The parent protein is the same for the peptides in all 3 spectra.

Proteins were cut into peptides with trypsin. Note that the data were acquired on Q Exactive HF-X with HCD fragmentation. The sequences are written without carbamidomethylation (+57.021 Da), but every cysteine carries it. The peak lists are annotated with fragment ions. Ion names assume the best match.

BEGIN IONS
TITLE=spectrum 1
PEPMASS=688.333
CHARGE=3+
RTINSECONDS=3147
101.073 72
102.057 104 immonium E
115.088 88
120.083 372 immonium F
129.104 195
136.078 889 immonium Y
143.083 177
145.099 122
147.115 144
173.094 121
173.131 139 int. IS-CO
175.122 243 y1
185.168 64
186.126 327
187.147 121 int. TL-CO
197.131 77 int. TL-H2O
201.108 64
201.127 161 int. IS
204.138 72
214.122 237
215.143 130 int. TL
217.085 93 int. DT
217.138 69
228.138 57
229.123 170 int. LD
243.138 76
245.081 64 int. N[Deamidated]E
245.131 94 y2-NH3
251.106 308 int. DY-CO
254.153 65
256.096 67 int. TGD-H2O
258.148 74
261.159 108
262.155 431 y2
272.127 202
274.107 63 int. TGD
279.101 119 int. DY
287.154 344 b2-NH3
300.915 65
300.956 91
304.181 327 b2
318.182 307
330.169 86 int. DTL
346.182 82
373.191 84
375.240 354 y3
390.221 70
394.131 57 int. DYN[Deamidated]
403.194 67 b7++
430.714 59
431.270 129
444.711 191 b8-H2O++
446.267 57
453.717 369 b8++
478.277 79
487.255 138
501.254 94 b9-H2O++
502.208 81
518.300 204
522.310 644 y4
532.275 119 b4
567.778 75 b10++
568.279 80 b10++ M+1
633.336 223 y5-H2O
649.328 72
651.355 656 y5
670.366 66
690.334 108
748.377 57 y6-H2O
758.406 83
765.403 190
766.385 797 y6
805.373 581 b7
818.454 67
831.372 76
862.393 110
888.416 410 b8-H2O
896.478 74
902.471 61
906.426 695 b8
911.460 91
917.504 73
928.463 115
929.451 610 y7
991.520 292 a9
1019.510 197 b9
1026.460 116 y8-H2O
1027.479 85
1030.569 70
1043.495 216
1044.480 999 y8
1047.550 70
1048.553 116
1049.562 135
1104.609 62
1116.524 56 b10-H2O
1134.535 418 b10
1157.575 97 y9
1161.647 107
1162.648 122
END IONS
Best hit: FRPMTGDTLDYN[Deamidated]EFISR
Est. probability: 0.98

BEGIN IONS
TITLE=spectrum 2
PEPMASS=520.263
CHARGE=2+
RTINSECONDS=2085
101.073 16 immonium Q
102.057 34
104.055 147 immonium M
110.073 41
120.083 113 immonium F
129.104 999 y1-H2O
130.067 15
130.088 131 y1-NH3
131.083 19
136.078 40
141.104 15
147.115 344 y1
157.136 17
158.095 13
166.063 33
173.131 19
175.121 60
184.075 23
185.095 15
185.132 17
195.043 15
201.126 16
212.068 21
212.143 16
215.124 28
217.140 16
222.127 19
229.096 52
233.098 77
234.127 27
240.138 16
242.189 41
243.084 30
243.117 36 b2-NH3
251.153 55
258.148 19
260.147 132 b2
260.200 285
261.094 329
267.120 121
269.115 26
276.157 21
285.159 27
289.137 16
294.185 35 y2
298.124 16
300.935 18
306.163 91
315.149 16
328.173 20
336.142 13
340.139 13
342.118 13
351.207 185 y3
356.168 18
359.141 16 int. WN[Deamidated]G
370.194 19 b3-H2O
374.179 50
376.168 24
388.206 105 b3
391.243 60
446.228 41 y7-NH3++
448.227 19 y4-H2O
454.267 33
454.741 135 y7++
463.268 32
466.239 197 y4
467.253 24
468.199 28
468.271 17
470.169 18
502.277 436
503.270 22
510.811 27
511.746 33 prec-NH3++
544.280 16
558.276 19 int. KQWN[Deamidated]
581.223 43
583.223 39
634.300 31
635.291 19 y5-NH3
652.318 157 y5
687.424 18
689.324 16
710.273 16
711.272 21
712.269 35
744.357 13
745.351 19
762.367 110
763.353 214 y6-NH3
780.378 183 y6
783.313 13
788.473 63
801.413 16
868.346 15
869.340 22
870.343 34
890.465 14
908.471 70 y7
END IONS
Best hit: MKQWN[Deamidated]GFK
Est. probability: 0.99

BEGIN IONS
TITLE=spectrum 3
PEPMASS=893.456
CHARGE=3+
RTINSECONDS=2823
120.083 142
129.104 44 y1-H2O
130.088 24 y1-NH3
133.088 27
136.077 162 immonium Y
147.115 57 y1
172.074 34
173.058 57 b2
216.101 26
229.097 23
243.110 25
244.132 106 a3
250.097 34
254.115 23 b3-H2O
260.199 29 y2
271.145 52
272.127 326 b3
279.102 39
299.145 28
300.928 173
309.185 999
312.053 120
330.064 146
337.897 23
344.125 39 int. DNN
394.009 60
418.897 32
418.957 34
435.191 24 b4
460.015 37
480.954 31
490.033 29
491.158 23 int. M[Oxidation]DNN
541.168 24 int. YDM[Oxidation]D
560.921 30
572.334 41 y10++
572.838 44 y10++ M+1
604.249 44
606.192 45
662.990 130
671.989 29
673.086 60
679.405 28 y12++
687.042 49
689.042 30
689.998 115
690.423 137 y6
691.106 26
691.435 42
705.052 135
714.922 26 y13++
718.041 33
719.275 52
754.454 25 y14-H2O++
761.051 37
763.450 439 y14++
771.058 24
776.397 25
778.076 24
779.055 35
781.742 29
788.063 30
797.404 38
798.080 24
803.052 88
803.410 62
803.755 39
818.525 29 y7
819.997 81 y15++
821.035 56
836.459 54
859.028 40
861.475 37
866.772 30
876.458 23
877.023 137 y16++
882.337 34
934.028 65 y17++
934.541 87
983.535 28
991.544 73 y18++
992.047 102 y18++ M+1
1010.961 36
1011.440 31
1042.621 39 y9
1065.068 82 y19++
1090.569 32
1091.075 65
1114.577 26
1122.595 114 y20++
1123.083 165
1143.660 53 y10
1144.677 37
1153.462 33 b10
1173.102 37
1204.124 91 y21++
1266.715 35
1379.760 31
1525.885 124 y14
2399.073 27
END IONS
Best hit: N[Deamidated]GVYDM[Oxidation]DNNIPATITSHKPGYLIK
Est. probability: 0.98

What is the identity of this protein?
Formate acetyltransferase (pflB, A0AAW9KBM5, Carnobacterium maltaromaticum).

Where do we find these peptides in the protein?
MKQWNGFK (1-8), NGVYDMDNNIPATITSHKPGYLIK (61-84), FRPMTGDTLDYNEFISR (451-467).

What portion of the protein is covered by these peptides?
The covered part amounts to 49 of 748 residues (7%).